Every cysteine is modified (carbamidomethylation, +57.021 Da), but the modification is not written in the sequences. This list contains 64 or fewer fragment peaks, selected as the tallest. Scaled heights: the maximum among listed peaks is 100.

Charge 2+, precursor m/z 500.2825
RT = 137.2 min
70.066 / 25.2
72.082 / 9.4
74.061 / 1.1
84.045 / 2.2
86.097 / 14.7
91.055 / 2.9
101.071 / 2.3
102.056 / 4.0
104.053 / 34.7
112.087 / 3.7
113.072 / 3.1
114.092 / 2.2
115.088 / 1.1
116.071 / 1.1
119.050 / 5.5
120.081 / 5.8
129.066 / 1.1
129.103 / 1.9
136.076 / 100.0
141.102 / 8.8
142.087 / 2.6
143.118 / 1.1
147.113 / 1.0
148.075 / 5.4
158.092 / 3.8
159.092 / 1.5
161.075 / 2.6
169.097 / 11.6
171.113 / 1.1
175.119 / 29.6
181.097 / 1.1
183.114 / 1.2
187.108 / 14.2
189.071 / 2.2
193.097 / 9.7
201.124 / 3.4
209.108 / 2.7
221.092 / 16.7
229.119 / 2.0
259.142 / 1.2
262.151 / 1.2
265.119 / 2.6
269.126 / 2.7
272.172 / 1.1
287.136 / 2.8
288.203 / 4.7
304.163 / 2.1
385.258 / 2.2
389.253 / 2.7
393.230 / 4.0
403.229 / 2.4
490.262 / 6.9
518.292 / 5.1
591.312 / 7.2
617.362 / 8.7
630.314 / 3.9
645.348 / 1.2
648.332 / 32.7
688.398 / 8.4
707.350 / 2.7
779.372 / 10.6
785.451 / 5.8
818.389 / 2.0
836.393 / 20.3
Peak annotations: y(1) +R (175.12), y(3) +IT (389.25), y(4) +E (518.29), y(5) +V (617.36), y(6) +A (688.40), y(7) +P (785.45), y(7)(2+) (393.23), y(1)-17 (158.09), y(2)-17 (259.14), a(2) (187.11), P immonium (70.07), V immonium (72.08), T immonium (74.06), E-18 immonium (84.05), L/I immonium (86.10), E immonium (102.06), R-17 immonium (112.09)
Best match: DVPAVEITR
How sure: 0.99
Modified residues: none
Monoisotopic mass: 998.5397 Da
Precursor error: +10.8 ppm
Cleavages seen: 6 of 8
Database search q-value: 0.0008
From protein: Amine oxidase (MAOA, A0ABI7VU70)
Location: 1131-1139
Precursor neutral mass: 998.550 Da
Residues whose order the peaks leave open: D1-V2, I7-T8
Probably co-isolated: YGMGTSVER (2+), giving b(2) (221.09), y(2) (304.16), y(3) (403.23), y(4) (490.26), y(5) (591.31), y(6) (648.33), y(7) (779.37), y(8) (836.39)

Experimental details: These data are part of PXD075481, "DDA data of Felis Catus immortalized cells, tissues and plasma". This sample is of Felis catus origin. The sample: material: brain tissue; health: healthy. Cleavage enzyme: trypsin. Peptides were fragmented with HCD and the spectra were recorded on Q Exactive HF.